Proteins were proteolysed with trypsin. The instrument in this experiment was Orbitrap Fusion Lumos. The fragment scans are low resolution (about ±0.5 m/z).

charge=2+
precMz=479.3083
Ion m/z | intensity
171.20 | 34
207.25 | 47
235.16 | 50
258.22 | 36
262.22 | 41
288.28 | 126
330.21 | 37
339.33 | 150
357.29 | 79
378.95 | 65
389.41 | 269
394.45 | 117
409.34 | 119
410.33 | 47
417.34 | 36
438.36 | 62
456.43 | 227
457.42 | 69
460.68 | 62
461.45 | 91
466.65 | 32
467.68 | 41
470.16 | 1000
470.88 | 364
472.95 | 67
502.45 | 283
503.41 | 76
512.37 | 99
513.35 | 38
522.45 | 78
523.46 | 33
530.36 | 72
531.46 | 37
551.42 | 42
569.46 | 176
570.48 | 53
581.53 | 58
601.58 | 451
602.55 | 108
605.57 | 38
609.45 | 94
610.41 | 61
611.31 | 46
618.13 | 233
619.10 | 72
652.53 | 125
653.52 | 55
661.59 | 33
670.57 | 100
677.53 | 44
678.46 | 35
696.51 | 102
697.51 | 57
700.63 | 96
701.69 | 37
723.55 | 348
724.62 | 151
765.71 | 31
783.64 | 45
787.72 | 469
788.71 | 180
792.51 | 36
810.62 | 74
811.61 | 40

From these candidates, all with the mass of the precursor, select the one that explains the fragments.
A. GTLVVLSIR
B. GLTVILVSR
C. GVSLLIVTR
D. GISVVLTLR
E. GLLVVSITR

Candidate D: GISVVLTLR. For the b and y ions, the match counts are 4 for A, 6 for B, 4 for C, 14 for D and 7 for E.

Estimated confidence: 0.99
Fragment matches:
- 288.28: y(2) +LR
- 389.41: y(3) +T
- 502.45: y(4) +L
- 601.58: y(5) +V
- 700.63: y(6) +V
- 787.72: y(7) +S
- 394.45: y(7) 2+
- 171.20: b(2) +GI
- 258.22: b(3) +S
- 357.29: b(4) +V
- 456.43: b(5) +V
- 569.46: b(6) +L
- 670.57: b(7) +T
- 783.64: b(8) +L
- 339.33: b(4)-H2O
- 438.36: b(5)-H2O
- 551.42: b(6)-H2O
- 652.53: b(7)-H2O
- 765.71: b(8)-H2O
- 470.16: precursor-H2O 2+
- 457.42: b(5) 13C
- 503.41: y(4) 13C
- 570.48: b(6) 13C
- 602.55: y(5) 13C
- 653.52: b(7)-H2O 13C
- 701.69: y(6) 13C
- 788.71: y(7) 13C